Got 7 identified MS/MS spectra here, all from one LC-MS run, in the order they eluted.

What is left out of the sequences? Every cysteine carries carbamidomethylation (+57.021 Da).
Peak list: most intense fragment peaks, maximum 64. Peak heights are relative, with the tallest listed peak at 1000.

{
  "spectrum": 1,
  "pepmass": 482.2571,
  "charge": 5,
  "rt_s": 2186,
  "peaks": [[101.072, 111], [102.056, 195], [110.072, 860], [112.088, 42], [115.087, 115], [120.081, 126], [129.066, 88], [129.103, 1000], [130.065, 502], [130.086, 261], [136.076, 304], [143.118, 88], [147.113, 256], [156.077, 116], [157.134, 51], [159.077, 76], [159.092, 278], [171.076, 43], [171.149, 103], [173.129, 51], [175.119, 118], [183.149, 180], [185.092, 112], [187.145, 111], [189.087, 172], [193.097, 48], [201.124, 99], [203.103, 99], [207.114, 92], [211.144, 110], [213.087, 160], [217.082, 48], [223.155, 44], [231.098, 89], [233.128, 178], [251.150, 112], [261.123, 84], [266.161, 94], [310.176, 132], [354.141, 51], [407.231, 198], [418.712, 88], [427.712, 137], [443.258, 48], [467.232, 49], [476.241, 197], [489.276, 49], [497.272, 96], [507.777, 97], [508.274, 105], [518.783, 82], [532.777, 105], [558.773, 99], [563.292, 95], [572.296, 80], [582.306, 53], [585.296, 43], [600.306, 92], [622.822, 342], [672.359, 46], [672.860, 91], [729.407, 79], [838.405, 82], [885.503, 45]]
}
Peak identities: y1 +K (147.11), y2 +Y (310.18), y3 +P (407.23), y7 (885.50), y7^2 (443.26), y8^2 +E (507.78), y9^2 +E (572.30), y10^2 +T (622.82), y11^2 +V (672.36), b2 +SE (217.08), b3 +H (354.14), b7^2 (427.71), b8^2 +P (476.24), b9^2 +L (532.78), b10^2 +V (582.31), y1-18 (129.10), y1-17 (130.09), b5-18 (563.29), b7-18^2 (418.71), b8-18^2 (467.23), a2 (189.09), internal VT-28 (173.13), internal PL-28 (183.15), internal SP (185.09), internal VT (201.12), internal TE-28 (203.10), internal PL (211.14), internal TE-18 (213.09), internal TE (231.10), internal PY-28 (233.13), internal PY (261.12), internal HK (266.16), imm(E) (102.06), imm(H) (110.07), imm(R-17) (112.09), imm(Y) (136.08), imm(W) (159.09)
Leading candidate: SEHKVWSPLVTEEGKRHPYK
Conf.: very strong
Runners-up: none found
Theoretical neutral mass: 2406.2444 Da; Species: Homo sapiens; Residues whose order the peaks leave open: S1-E2, K4-S7, G14-H17

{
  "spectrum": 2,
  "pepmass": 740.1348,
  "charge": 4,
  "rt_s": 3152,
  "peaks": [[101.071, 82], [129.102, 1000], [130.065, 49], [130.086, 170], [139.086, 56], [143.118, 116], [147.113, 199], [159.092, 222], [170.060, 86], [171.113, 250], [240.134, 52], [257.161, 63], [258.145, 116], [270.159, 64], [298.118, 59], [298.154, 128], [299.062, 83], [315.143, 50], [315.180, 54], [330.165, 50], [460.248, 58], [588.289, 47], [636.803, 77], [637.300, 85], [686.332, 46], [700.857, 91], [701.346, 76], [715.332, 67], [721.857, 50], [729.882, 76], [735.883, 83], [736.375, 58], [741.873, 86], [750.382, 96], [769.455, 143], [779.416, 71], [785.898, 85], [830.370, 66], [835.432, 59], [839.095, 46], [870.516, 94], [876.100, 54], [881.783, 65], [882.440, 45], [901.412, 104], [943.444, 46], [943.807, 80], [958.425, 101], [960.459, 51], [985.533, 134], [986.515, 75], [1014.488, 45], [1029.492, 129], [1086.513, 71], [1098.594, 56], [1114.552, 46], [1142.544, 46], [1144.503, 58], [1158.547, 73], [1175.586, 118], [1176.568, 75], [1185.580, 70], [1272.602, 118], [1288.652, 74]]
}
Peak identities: y1 +K (147.11), y4 +NAQ (460.25), y10 (1175.59), y10^2 (588.29), y11 +L (1288.65), y13^2 +AV (729.88), y14^2 +V (779.42), y22^3 (839.10), y23^3 +Q (881.78), y24^3 +W (943.81), b2 +KW (315.18), b10 (1272.60), b10^2 (636.80), b12^2 +KV (750.38), b13^2 +A (785.90), b14^2 +V (835.43), y1-18 (129.10), y1-17 (130.09), y2-18 (257.16), y2-17 (258.15), y8-17 (943.44), y10-17 (1158.55), b2-17 (298.15), b12-17^2 (741.87), precursor-17^4 (735.88), imm(Q) (101.07), imm(W) (159.09), b10^2 iso1 (637.30)
Leading candidate: KWQVSREDQDKVAVLSQNRTENAQK
Conf.: very strong
Runners-up: none found
Theoretical neutral mass: 2956.5115 Da; Species: Homo sapiens; Residues whose order the peaks leave open: V4-D10, S16-E21, N22-Q24

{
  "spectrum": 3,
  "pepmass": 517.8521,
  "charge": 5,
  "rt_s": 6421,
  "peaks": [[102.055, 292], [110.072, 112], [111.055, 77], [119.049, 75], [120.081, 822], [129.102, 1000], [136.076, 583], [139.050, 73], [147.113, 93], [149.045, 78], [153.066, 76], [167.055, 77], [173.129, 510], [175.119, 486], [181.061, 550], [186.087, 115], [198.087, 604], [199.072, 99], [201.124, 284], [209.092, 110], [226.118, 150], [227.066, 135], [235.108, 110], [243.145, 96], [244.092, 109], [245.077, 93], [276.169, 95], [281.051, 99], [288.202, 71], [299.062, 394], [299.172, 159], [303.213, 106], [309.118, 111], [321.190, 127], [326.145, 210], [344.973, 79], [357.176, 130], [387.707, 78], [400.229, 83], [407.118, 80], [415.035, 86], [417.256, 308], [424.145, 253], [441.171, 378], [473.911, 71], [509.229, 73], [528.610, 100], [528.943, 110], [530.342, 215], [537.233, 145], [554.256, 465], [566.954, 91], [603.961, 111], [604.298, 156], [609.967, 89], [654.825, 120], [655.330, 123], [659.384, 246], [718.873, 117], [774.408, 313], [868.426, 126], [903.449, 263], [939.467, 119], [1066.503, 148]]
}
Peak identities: y1 +R (175.12), y2 +K (303.21), y3 +N (417.26), y4 +I (530.34), y5 +E (659.38), y6 +D (774.41), y6^2 (387.71), y7 +E (903.45), y8 +Y (1066.50), y3-17 (400.23), y5-18^2 (321.19), internal EIN (357.18), imm(E) (102.06), imm(F) (120.08), imm(Y) (136.08)
Leading candidate: (+42.01)-NMEDLVEDFKKKYEDEINKR
Conf.: strong
Runners-up: none found
Theoretical neutral mass: 2584.2479 Da; Species: Homo sapiens; Residues whose order the peaks leave open: N1-K12

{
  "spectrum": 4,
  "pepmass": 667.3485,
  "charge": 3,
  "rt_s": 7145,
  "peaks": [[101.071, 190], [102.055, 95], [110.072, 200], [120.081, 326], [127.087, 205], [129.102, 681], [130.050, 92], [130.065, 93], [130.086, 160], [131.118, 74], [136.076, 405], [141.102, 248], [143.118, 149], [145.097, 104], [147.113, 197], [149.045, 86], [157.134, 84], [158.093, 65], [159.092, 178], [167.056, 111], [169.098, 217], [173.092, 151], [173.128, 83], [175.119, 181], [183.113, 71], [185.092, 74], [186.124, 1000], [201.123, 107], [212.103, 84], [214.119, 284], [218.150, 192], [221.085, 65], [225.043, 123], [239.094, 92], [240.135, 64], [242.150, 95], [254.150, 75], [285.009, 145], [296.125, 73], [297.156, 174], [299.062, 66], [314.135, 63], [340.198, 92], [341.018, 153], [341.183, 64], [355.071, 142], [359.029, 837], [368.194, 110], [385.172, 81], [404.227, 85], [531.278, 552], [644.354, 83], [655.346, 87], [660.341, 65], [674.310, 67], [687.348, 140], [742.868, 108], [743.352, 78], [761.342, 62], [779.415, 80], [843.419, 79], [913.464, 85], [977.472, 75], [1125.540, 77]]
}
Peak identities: y1 +K (147.11), y2 +A (218.15), y5 +PSE (531.28), y8 +WM(+15.99)I (977.47), y13^2 (687.35), b2 +NV (214.12), y1-18 (129.10), y1-17 (130.09), y2-17 (201.12), y13-64^2 (655.35), y14-17^2 (742.87), b3-18 (297.16), b4-18 (368.19), a2 (186.12), internal GPG (212.10), internal PSE-18 (296.13), internal PSE (314.14), internal PGGK (340.20), internal PSEA (385.17), imm(Q) (101.07), imm(E) (102.06), imm(W) (159.09)
Leading candidate: NVTAIQGPGGKWM(+15.99)IPSEAK
Conf.: strong
Runners-up: none found
Theoretical neutral mass: 1999.0197 Da; Species: Homo sapiens; Residues whose order the peaks leave open: N1-V2, T3-Q6, G7-K11, W12-I14, P15-E17

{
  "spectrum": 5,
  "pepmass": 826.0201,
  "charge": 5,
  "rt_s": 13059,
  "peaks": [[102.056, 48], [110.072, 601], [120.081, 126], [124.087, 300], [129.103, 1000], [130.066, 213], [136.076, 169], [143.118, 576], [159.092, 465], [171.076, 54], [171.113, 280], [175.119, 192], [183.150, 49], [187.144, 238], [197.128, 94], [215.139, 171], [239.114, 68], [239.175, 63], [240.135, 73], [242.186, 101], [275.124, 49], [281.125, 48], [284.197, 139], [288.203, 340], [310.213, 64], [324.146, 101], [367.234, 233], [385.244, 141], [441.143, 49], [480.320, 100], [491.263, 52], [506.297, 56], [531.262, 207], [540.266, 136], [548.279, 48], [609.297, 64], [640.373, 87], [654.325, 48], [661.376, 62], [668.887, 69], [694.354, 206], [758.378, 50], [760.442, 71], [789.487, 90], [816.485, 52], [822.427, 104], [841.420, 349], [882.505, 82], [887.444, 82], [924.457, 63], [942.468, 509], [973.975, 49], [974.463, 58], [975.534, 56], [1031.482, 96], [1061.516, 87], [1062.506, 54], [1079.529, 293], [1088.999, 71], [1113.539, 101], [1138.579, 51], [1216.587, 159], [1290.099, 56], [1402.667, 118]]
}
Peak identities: y1 +R (175.12), y2 +L (288.20), y5 +YNE (694.35), y6 +F (841.42), y7 +T (942.47), y8 +H (1079.53), y8^2 (540.27), y9 +H (1216.59), y10 +W (1402.67), y11^2 +I (758.38), y14^2 +MEK(+43.01) (973.98), y15^2 +D (1031.48), y16^2 +D (1089.00), b2 +GI (171.11), b3 +L (284.20), b4 +T (385.24), b7 +LKY (789.49), b16^2 (882.51), y7-18 (924.46), y8-18 (1061.52), y8-17 (1062.51), y8-18^2 (531.26), b4-18 (367.23), b5-18 (480.32), b15-18^2 (816.49), a2 (143.12), internal LT-28 (187.14), internal LT-18 (197.13), internal LT (215.14), internal HT (239.11), internal LK (242.19), internal HH (275.12), internal WH (324.15), internal TLKY (506.30), imm(E) (102.06), imm(H) (110.07), imm(F) (120.08), imm(Y) (136.08), imm(W) (159.09)
Leading candidate: GILTLKYPIEHGIITNWDDMEK(+43.01)IWHHTFYNELR
Conf.: very strong
Runners-up: none found
Theoretical neutral mass: 4125.0571 Da; Residues whose order the peaks leave open: G1-I2, L5-Y7, P8-N16, M20-K22, Y29-E31

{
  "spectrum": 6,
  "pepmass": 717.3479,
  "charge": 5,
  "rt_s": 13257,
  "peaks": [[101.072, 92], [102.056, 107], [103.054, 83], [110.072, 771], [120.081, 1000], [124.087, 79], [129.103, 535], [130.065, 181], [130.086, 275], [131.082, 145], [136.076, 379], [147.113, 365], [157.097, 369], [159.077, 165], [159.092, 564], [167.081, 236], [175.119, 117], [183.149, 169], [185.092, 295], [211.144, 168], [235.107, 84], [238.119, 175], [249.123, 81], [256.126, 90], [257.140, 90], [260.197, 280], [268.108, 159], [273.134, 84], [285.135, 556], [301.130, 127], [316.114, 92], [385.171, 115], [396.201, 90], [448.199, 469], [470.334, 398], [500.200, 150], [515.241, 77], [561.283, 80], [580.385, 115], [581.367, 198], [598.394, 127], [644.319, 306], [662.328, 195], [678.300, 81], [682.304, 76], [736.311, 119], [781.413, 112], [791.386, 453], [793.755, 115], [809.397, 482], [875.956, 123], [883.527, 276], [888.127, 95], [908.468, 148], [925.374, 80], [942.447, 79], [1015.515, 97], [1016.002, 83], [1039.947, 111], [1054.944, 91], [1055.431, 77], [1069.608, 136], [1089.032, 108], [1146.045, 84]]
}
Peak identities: y1 +K (147.11), y2 +L (260.20), y4 +PL (470.33), y5 +Q (598.39), y8 +GLD (883.53), y9 +W (1069.61), y14^2 (875.96), y18^2 (1146.05), b2 +FH (285.14), b3 +Y (448.20), b4 +L (561.28), b5 +T (662.33), b6 +F (809.40), b7 +V (908.47), y1-18 (129.10), y1-17 (130.09), y5-17 (581.37), b5-18 (644.32), b6-18 (791.39), b6-18^2 (396.20), a2 (257.14), internal SA-28 (131.08), internal PS-28 (157.10), internal SA (159.08), internal PS-18 (167.08), internal PL-28 (183.15), internal PS (185.09), internal PL (211.14), internal TF (249.12), internal HY-28 (273.13), internal HY (301.13), internal AED (316.11), internal PSAE (385.17), internal PSAED (500.20), imm(Q) (101.07), imm(E) (102.06), imm(H) (110.07), imm(F) (120.08), imm(Y) (136.08), imm(W) (159.09)
Leading candidate: FHYLTFVPSAEDFYDCRVEHWGLDQPLLK
Conf.: very strong
Runners-up: none found
Theoretical neutral mass: 3581.7078 Da; Species: Homo sapiens; Residues whose order the peaks leave open: F1-H2, P8-E11, D12-D15, C16-H20, G22-D24, P26-L27

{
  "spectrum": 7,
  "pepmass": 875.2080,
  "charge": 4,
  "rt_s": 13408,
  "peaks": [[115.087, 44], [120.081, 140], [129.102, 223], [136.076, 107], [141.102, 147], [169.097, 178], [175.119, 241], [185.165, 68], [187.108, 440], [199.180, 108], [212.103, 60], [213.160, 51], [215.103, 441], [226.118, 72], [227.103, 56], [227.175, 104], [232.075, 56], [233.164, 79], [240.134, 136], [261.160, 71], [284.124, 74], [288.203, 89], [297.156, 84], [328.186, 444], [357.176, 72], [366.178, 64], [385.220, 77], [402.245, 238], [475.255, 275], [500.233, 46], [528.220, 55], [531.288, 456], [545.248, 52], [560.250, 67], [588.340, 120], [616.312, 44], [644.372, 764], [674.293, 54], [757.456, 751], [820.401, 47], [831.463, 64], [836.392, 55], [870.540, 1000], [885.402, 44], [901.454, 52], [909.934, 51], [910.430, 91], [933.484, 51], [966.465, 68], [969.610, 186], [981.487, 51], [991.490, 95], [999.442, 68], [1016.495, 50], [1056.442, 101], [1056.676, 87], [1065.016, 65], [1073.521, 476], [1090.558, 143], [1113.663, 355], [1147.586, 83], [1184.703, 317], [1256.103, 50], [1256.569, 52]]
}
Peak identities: y1 +R (175.12), y2 +L (288.20), y3 +N (402.25), y4 +E (531.29), y5 +L (644.37), y6 +L (757.46), y7 +I (870.54), y8 +V (969.61), y10 +GS (1113.66), y11 +A (1184.70), b2 +DV (215.10), b3 +L (328.19), b4 +F (475.26), b5 +L (588.34), b7 +KD (831.46), b8 +C (991.49), b9 +V (1090.56), b10 +G (1147.59), b18^2 (1016.50), b19^2 +N (1073.52), y3-17 (385.22), b24-18^2 (1256.10), a2 (187.11), internal PA-28 (141.10), internal PA (169.10), internal VL-28 (185.17), internal IL-28 (199.18), internal NP (212.10), internal VL (213.16), internal PE (227.10), internal IL (227.18), internal AC (232.08), internal LF-28 (233.16), internal PAA (240.13), internal LF (261.16), internal GPE (284.12), internal PAAG (297.16), internal LEN (357.18), imm(F) (120.08)
Leading candidate: DVLFLKDCVGPEVEKACANPAAGSVILLENLR
Conf.: very strong
Runners-up: none found
Theoretical neutral mass: 3496.8058 Da; Species: Homo sapiens; Residues whose order the peaks leave open: D1-V2, K6-D7, P11-A18, P20-A21, G23-S24

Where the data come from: Source organism: Homo sapiens. Digested with trypsin. Fragmentation was carried out by HCD.